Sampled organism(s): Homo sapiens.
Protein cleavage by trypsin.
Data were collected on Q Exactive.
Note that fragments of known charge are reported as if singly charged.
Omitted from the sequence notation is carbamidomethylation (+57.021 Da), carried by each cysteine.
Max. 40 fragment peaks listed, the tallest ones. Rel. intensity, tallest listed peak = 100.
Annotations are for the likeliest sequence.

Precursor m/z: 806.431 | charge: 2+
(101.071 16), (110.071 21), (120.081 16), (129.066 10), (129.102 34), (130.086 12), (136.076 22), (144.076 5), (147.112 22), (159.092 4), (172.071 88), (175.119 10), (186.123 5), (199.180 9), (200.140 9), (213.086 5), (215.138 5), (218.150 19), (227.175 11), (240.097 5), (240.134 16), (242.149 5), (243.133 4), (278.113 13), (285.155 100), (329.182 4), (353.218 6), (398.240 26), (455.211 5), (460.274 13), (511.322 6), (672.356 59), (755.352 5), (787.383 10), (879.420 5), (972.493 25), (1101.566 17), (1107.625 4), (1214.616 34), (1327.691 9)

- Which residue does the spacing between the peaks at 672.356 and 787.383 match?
  It works out to 115.027, which fits aspartate (D) (residue mass 115.027).

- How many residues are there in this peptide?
  14 residues in total.

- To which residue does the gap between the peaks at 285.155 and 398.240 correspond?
  The difference is 113.085, which corresponds to leucine or isoleucine (L/I), residue mass 113.084.

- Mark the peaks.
  imm Q 101.07
y1-H2O 129.10
y1-NH3 130.09
a1 144.08
y1 147.11
b1 172.07
internal GK 186.12
internal LI-CO 199.18
y2-H2O 200.14
internal DP 213.09
internal LE-CO 215.14
y2 218.15
internal LI 227.18
internal LE 243.13
b2 285.16
y3-H2O 329.18
b3 398.24
internal PDLE 455.21
y4 460.27
b4 511.32
y6 672.36
y7 787.38
y9 972.49
y11 1214.62
y12 1327.69

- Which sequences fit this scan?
  (carb)-QLILEGKDPDLEAK
Certainty: good, 90%
Not ruled out: none